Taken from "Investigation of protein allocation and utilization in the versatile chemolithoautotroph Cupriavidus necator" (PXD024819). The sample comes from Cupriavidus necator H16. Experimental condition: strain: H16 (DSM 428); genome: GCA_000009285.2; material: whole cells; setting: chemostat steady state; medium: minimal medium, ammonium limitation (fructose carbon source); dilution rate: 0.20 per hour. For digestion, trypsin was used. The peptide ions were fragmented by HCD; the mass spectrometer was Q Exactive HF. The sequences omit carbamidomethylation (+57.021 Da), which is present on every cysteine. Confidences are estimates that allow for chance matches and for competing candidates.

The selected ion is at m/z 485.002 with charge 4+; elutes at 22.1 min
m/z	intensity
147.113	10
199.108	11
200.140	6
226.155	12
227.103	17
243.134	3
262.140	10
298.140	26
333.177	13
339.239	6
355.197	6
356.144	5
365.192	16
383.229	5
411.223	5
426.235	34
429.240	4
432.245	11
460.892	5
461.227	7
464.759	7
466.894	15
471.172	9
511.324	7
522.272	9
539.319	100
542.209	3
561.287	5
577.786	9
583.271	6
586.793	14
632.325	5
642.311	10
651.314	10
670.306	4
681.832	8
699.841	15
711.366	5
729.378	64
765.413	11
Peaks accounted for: 147.113: y1 +K, 262.140: y2 +D, 333.177: y3 +A, 432.245: y4 +V, 561.287: y5 +E, 632.325: y6 +A, 729.378: y7 +P, 365.192: y7++, 429.240: y8++ +K, 464.759: y9++ +A, 522.272: y10++ +D, 586.793: y11++ +E, 651.314: y12++ +E, 699.841: y13++ +P, 466.894: y13+++, 226.155: b2 +KP, 355.197: b3 +E, 426.235: b4 +A, 539.319: b5 +L, 765.413: b7 +PE, 711.366: y7-H2O, 577.786: y11-H2O++, 642.311: y12-H2O++, 511.324: a5, 199.108: internal PE-CO, 200.140: internal AK, 227.103: internal PE, 298.140: internal PEA, 356.144: internal PEE, 411.223: internal PEAL, 471.172: internal PEED, 542.209: internal PEEDA, 583.271: internal PAEVAD, 670.306: internal PEEDAK
Ranking:
  KPEALPEEDAKPAEVADK - very high, 99%
Mods: none | Molecular formula: C84H137N21O31 | Explained intensity: 94% | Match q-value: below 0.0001 | Source protein: Lon protease (lon, Q0KBK2) | Residues whose order the peaks leave open: K1-P2